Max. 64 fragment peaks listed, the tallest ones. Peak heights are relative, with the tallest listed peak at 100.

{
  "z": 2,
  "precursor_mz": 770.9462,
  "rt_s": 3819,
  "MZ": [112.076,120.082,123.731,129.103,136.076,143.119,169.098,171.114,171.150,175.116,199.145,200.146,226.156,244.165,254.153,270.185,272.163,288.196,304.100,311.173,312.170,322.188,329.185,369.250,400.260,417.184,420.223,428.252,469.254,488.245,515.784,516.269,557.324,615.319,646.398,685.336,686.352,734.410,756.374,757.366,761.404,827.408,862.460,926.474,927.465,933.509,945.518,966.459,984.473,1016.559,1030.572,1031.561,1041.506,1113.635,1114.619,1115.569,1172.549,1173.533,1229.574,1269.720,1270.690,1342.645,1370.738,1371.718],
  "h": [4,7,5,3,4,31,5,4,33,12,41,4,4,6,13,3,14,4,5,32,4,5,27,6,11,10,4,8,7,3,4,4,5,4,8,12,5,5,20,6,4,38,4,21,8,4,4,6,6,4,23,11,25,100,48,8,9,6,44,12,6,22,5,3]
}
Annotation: 1113.635 [y11], 311.173 [b3-H2O], 143.119 [a1], 329.185 [b3], 272.163 [b2], 254.153 [b2-H2O], 175.116 [y1], 1269.720 [y13], 400.260 [a4], 428.252 [b4], 646.398 [y6], 244.165 [a2], 1370.738 [y14], 557.324 [y11²⁺], 420.223 [y4], 761.404 [y7], 171.114 [b1], 1016.559 [y10], 945.518 [y9], 516.269 [y5-NH3]
Assignment: [Carbamidomethyl]-LTGVPAALDLITSGR, probability 85%
Elemental formula: C67H117N19O22
Calculated monoisotopic mass: 1539.8621 Da
Matched intensity: 38%
Cleavages seen: 10 of 14
Species: Homo sapiens
Residues the ladder does not order: A7-L8, T12-G14

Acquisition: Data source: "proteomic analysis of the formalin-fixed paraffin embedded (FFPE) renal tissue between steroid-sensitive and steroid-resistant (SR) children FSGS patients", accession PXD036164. This one is from Homo sapiens. Experimental condition: material: kidney biopsy, formalin-fixed paraffin-embedded; clinical group: focal segmental glomerulosclerosis (children). Proteins were cut into peptides with trypsin. The measurements used Q Exactive HF as the mass spectrometer and HCD for fragmentation.